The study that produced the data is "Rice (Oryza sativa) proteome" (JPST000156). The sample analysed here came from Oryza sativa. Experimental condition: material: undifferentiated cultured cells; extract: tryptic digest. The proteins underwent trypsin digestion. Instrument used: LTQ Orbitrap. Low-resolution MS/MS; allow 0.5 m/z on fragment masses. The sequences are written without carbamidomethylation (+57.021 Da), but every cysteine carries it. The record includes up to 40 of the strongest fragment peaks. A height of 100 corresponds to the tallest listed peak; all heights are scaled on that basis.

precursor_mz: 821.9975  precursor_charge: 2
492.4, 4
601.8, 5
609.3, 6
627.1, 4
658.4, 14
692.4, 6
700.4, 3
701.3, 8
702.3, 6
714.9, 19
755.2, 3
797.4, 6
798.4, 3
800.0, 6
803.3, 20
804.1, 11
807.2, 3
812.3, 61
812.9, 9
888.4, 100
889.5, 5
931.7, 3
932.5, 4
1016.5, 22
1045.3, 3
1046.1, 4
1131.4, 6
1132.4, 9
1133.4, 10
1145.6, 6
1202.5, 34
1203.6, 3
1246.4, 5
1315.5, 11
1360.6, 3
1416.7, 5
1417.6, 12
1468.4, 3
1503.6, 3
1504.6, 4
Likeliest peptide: TLLLGEKPVTVFGIR
Estimated probability: 99%
Elemental formula: C77H131N19O20 | Matched intensity: 58% | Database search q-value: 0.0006 | Taxon: Oryza sativa | Neutral mass: 1641.980 Da
Annotation:
mz,ion
492.4,y4
601.8,y11^2+
609.3,b6-H2O
627.1,b6
658.4,y12^2+
692.4,y6
714.9,y13^2+
755.2,b7
812.9,precursor-H2O^2+
888.4,y8
889.5,y8 isotope
1016.5,y9
1133.4,b11-H2O
1145.6,y10
1202.5,y11
1203.6,y11 isotope
1315.5,y12